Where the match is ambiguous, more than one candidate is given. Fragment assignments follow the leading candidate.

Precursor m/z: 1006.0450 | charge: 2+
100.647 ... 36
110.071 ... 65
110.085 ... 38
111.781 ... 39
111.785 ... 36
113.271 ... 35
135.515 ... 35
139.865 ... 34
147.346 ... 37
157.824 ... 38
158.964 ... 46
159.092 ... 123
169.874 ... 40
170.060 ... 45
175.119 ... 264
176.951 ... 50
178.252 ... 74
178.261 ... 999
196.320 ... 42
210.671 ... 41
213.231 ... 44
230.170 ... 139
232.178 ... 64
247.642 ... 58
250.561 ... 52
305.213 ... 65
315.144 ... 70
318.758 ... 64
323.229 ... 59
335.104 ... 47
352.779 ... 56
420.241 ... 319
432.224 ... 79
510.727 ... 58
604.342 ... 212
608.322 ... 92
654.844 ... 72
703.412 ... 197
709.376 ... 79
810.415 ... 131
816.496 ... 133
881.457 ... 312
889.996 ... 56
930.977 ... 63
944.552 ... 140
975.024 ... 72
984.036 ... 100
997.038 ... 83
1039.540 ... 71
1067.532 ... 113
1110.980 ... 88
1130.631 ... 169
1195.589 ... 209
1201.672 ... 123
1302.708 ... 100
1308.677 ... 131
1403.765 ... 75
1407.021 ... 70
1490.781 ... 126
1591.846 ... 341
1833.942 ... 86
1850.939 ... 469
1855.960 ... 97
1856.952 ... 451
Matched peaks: immonium W 159.092 | y1 175.119 | cleaved tag 305.213 | int. WQ 315.144 | b1 420.241 | y6 604.342 | b3 608.322 | y7 703.412 | b4 709.376 | b5 810.415 | y8 816.496 | b6 881.457 | y9 944.552 | parent-H2O++ 997.038 | a7 1039.540 | b7 1067.532 | y10 1130.631 | b8 1195.589 | y11 1201.672 | y12 1302.708 | b9 1308.677 | y13 1403.765 | y15 1591.846
Potential peptides: {"[+304.2071]-DTSTTAWQIVSATVAR": "99%"}
Modified residues: a TMTpro tag on the N-terminus
Formula: C81[13C]7H144N22[15N]2O29
Calculated mass: 2010.0707 Da
Cleavages seen: 10 of 15
Protein's organism: Mus musculus
Neutral mass: 2010.075 Da

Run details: Sample organism: Mus musculus. The sample: material: heart. Digestion protease: trypsin. The measurements used Orbitrap Fusion Lumos as the mass spectrometer and HCD for fragmentation.